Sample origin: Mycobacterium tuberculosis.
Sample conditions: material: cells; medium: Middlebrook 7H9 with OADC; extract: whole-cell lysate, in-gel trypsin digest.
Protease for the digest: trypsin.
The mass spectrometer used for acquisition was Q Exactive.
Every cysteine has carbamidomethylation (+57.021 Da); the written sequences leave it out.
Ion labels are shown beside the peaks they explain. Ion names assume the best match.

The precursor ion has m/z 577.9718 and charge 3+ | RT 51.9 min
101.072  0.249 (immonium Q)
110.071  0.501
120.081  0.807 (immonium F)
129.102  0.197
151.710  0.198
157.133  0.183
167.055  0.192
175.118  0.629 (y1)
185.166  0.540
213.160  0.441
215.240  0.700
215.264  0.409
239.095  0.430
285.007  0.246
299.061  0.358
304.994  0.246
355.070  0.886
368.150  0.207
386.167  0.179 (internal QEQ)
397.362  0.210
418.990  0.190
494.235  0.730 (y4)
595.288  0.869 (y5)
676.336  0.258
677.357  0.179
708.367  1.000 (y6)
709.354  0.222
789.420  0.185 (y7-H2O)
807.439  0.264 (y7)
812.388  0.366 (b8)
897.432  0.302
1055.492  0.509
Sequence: VAQEQGAQLVLTGFDR
Confidence: 0.90
Calculated monoisotopic mass: 1730.8951 Da; Precursor error: -0.9 ppm; Matched intensity: 41%; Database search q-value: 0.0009; Taxon: Mycobacterium tuberculosis; Observed mass: 1730.894 Da; Order not fixed by the main ion series: V1-Q8, G13-D15